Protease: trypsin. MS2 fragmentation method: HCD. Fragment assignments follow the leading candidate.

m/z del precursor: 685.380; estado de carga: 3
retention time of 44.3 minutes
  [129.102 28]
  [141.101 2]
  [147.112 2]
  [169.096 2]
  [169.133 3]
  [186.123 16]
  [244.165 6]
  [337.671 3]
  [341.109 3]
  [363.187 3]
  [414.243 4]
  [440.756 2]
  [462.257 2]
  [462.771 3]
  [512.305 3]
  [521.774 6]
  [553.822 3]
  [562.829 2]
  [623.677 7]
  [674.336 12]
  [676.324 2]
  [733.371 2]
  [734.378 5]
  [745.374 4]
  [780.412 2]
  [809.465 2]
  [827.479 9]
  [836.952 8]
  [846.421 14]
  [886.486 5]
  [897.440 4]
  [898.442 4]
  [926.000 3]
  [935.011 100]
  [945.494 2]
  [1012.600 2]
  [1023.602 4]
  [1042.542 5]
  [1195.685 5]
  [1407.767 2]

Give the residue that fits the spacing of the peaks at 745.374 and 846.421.
The gap amounts to 101.047; the matching residue is threonine (T) at residue mass 101.048.

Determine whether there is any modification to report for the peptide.
No reportable modification.

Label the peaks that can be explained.
129.102: y1-H2O | 147.112: y1 | 169.096: b2-NH3 | 186.123: b2 | 337.671: y6^2 | 363.187: y3 | 462.257: y4 | 521.774: y10^2 | 623.677: y17^3 | 674.336: y6 | 745.374: y7 | 780.412: y14^2 | 836.952: y15^2 | 846.421: y8 | 886.486: y16^2 | 926.000: y17-H2O^2 | 935.011: y17^2 | 945.494: y9 | 1012.600: b9 | 1042.542: y10

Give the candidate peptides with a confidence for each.
1. GKPVIRPYTPVTAPDVTDK - very high, 99%